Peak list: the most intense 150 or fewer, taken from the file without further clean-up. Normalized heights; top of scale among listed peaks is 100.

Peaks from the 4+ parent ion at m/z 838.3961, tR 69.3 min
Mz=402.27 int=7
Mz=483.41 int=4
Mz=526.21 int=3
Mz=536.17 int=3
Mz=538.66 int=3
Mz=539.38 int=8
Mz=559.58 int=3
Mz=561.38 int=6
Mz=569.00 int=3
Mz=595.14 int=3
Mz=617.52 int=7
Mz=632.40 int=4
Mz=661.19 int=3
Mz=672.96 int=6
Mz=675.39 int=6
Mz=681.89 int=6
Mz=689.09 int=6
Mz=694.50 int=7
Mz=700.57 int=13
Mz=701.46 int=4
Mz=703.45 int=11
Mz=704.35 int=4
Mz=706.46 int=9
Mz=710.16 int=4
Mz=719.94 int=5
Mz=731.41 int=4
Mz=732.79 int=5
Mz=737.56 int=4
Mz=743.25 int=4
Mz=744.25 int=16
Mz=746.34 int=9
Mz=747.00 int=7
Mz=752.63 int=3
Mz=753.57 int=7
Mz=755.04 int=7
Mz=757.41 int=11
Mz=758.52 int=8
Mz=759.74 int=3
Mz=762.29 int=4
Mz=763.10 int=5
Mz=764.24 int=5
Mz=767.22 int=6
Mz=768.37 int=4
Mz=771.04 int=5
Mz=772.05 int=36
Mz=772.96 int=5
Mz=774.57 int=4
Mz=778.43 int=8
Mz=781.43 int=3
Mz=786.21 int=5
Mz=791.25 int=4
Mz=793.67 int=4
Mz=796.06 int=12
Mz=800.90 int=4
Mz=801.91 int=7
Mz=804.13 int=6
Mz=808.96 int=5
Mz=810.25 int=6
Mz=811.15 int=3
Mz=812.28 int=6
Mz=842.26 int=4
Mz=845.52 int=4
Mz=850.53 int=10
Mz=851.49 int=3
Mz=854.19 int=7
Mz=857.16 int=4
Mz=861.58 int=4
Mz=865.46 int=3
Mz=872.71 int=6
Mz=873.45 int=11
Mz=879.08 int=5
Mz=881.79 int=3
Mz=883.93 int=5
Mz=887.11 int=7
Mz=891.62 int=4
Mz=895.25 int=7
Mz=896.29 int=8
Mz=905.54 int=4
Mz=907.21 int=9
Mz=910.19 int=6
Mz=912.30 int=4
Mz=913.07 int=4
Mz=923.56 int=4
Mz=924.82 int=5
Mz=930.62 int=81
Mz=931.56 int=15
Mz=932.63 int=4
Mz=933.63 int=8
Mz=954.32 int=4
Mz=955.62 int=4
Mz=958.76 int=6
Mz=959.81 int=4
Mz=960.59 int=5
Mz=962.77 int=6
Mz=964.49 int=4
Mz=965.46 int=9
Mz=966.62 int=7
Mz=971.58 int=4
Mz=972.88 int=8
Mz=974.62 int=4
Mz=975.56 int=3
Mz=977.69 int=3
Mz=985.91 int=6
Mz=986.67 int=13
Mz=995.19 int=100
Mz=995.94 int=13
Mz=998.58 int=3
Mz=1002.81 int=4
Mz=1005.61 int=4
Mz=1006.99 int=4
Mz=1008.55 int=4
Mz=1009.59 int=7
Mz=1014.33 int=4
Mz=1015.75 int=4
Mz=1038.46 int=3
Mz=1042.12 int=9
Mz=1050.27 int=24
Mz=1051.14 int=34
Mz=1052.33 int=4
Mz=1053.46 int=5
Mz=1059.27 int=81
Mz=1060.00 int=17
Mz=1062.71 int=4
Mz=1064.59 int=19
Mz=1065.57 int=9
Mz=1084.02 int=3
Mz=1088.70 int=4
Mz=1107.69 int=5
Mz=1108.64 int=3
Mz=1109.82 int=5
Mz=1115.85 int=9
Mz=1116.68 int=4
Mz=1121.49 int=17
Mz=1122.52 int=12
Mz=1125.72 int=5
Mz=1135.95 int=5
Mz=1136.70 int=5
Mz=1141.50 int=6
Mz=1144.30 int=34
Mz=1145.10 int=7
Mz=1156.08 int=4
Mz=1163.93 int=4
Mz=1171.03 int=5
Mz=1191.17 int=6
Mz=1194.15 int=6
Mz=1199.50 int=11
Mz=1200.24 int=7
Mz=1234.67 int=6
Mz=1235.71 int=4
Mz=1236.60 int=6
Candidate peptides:
1. SSTDKLAFDVGLQEDTTGEAC(cam)WWTIHPASK - almost certain
Formula: C147H220N38O50S
Theoretical neutral mass: 3349.5561 Da
Precursor mass error: -0.2 ppm
Bonds covered: 14 of 29
Stretches of unproven order: S1-L6, D15-T17, G18-C21, T24-I25, P27-K30
Identified fragments: 402.27 -> y4 | 539.38 -> y5 | 753.57 -> y7 | 1125.72 -> y9 | 772.05 -> y13++ | 930.62 -> y16++ | 995.19 -> y17++ | 1059.27 -> y18++ | 706.46 -> y18+++ | 1115.85 -> y19++ | 744.25 -> y19+++ | 1144.30 -> y20++ | 907.21 -> y24+++ | 632.40 -> b6 | 703.45 -> b7 | 850.53 -> b8 | 965.46 -> b9 | 1064.59 -> b10 | 1121.49 -> b11 | 1234.67 -> b12 | 746.34 -> b14++ | 1050.27 -> y18-H2O++ | 704.35 -> b7 13C | 851.49 -> b8 13C | 1065.57 -> b10 13C | 1122.52 -> b11 13C | 1235.71 -> b12 13C

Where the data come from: Species listed for the study: Mus musculus and Rattus norvegicus. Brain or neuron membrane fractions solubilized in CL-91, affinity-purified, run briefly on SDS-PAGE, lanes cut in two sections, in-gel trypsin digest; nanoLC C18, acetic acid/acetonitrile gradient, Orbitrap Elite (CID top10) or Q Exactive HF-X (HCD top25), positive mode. Recorded for this sample: material: brain membrane fraction; treatment: affinity purification with anti-GBRG2; method: Orbitrap Elite, CID top10. Cleavage enzyme: trypsin. MS2 resolution: low (0.5 m/z tolerance).